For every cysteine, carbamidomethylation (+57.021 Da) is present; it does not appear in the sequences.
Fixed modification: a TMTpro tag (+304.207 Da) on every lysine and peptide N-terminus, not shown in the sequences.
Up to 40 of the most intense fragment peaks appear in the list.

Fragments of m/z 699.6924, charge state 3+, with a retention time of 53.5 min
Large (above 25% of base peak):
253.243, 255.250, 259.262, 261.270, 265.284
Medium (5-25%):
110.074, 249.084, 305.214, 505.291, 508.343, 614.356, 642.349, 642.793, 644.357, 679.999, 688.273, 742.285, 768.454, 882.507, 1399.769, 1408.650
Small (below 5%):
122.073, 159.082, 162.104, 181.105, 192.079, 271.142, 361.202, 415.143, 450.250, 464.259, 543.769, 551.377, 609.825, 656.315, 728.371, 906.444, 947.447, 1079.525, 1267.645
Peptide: EAHPTGGCTNPYGK (prob. 70%)
Neutral mass: 2096.055 Da
Matched peaks: 508.343 (y2) | 768.454 (y4) | 882.507 (y5) | 728.371 (y11(2+)) | 505.291 (b2) | 642.349 (b3) | 361.202 (b4-H2O(2+)) | 656.315 (b10-H2O(2+)) | 1408.650 (b11-H2O) | 614.356 (a3) | 110.074 (imm(H)) | 305.214 (whole tag)

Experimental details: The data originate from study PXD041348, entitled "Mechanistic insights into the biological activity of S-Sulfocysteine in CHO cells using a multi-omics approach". Source species: Cricetulus griseus. Experimental condition: run type: fraction series; strain: CHO-K1 GS; material: cells; extract: tryptic peptides, high pH reversed-phase fraction; fraction: fraction 2. Digestion was done with trypsin. Which instrument? timsTOF Pro.